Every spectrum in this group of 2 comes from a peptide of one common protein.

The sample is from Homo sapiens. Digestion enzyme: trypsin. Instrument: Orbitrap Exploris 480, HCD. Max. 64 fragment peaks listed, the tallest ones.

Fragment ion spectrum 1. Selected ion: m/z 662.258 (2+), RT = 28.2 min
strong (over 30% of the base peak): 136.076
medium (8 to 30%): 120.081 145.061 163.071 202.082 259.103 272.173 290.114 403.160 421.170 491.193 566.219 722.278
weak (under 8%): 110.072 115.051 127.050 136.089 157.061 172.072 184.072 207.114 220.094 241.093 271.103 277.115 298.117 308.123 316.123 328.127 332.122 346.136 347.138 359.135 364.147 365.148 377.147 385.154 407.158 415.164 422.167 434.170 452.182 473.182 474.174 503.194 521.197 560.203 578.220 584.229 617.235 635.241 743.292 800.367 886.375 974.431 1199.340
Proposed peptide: GSYGSGGSSYGSGGGS
Certainty: almost certain, 99%
Ions assigned: 115.051: int. GG | 127.050: b2-H2O | 136.076: Imm-Y | 145.061: b2 | 163.071: y2 | 172.072: int. GGG | 202.082: y3-H2O | 220.094: y3 | 259.103: y4-H2O | 277.115: y4 | 290.114: b3-H2O | 308.123: b3 | 346.136: y5-H2O | 347.138: b4-H2O | 364.147: y5 | 365.148: b4 | 403.160: y6-H2O | 421.170: y6 | 434.170: b5-H2O | 452.182: b5 | 491.193: b6-H2O | 566.219: b7 | 584.229: y7 | 635.241: b8-H2O | 722.278: b9-H2O

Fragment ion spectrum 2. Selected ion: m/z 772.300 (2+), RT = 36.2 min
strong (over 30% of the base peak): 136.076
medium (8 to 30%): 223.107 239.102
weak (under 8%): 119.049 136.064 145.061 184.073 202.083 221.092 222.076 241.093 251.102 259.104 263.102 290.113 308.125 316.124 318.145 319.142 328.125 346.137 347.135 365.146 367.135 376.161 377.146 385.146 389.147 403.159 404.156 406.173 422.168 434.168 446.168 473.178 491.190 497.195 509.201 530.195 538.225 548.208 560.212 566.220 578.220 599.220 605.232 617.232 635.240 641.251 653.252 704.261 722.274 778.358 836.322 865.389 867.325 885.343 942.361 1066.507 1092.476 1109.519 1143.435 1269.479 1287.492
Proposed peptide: GSYGSGGSSYGSGGGSYG
Certainty: almost certain, 99%
Ions assigned: 136.076: Imm-Y | 145.061: b2 | 184.073: int. GSG-H2O | 202.083: int. GSG | 221.092: y2-H2O | 223.107: int. SY-CO | 239.102: y2 | 251.102: int. SY | 259.104: int. GSGG | 290.113: b3-H2O | 308.125: b3 | 347.135: b4-H2O | 365.146: b4 | 422.168: y5-H2O | 434.168: b5-H2O | 491.190: b6-H2O | 497.195: y6 | 509.201: b6 | 538.225: a7 | 548.208: b7-H2O | 566.220: b7 | 635.240: b8-H2O | 641.251: y8 | 653.252: b8 | 722.274: b9-H2O | 885.343: b10-H2O | 942.361: b11-H2O | 1143.435: b14-H2O | 1287.492: b16-H2O

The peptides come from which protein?
Keratin, type II cytoskeletal 1 (KRT1, P04264).

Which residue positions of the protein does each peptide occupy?
GSYGSGGSSYGSGGGS (550-565), GSYGSGGSSYGSGGGSYG (550-567).

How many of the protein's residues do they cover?
3% coverage, from 18 of 644 residues.